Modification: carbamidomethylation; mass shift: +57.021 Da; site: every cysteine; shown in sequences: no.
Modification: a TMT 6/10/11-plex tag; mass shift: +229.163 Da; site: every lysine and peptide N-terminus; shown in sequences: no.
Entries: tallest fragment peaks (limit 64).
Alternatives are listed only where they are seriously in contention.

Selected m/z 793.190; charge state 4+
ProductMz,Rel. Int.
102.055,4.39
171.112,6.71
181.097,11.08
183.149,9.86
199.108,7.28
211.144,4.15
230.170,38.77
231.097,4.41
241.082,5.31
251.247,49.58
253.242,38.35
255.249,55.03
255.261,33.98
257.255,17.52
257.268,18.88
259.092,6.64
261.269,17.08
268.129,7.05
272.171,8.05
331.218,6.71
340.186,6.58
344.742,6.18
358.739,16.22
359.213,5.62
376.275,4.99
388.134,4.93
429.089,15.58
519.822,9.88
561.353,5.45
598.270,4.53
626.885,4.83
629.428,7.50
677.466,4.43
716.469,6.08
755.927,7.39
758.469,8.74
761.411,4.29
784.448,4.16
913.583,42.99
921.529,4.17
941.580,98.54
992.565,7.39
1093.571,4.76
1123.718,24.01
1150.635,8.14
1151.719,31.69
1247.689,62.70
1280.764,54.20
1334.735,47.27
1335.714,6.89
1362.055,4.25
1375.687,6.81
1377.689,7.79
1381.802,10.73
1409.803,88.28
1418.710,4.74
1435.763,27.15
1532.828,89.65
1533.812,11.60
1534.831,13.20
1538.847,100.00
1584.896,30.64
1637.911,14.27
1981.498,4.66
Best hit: EKPQPIEEEVPTSPSAAYEKPR (confidence 0.99)
Modified residues: only the fixed ones | From protein: LIM domain and actin-binding protein 1-like (A0A3Q2G8V0) | Position in protein: 159-180 | Taxon: Cyprinodon variegatus | Neutral mass: 3168.731 Da | Residues the ladder does not order: P3-Q4, S15-A16, P21-R22
Peak annotations: 1538.847 b9, 941.580 b4, 1532.828 y12, 1409.803 b8, 1247.689 y9, 1280.764 b7, 1334.735 y10, 913.583 a4, 230.170 whole tag, 1151.719 b6, 1435.763 y11, 1123.718 a6, 358.739 b2^2, 1637.911 b10, 181.097 internal PT-H2O, 1381.802 a8, 519.822 b5^2, 183.149 internal PI-CO, 758.469 y4, 1150.635 y8, 272.171 y2, 629.428 y3, 992.565 y6, 199.108 internal PT, 171.112 internal PT-CO, 331.218 a1, 259.092 internal EE, 340.186 internal PIE, 716.469 b2, 359.213 b1, 241.082 internal EE-H2O, 388.134 internal EEE, 598.270 internal PIEEE, 231.097 internal EE-CO, 102.055 imm. E, 761.411 b9-NH3^2, 921.529 y5, 211.144 internal PI

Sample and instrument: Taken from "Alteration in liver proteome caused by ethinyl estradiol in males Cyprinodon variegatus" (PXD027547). Species of origin: Cyprinodon variegatus. The sample: run type: fraction series; material: liver; sex: male; TMT mix: 5 ethinyl estradiol 100 ng/L pools and 5 solvent control (DMSO) pools; time: 7 days exposure. Cleavage enzyme: trypsin. The instrument used was LTQ Orbitrap Elite.